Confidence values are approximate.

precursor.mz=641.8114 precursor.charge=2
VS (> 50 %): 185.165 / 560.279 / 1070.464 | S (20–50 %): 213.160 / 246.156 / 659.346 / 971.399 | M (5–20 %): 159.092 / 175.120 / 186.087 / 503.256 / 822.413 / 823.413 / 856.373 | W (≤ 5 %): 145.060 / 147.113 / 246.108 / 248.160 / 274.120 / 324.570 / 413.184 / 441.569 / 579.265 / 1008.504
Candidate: IVVDYNDSETK
Confidence in the match: confident, 99%
Lower-ranked matches: none
Theoretical neutral mass: 1281.6089 Da; Precursor error: -0.5 ppm; Explained intensity: 49%; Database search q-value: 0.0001; Precursor neutral mass: 1281.608 Da; Order not fixed by the main ion series: I1-V2, Y5-N6, D7-E9
Matched peaks:
* 147.113 = y1
* 185.165 = a2
* 213.160 = b2
* 248.160 = y2
* 579.265 = y5
* 856.373 = y7
* 971.399 = y8
* 1070.464 = y9

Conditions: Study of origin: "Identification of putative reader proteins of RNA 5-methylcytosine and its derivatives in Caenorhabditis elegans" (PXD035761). The sample derives from Caenorhabditis elegans. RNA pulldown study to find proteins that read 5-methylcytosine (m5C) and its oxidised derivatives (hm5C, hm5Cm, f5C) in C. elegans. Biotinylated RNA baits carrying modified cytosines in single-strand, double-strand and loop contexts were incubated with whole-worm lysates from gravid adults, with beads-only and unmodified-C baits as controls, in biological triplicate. Sample conditions: material: whole worm lysate, RNA bait pulldown; time: gravid adult; medium: NGM plates with E. coli HB101. Enzyme: trypsin. The instrument in this experiment was Q Exactive. Processing: isotope clusters collapsed and converted to charge 1; other peaks left as measured.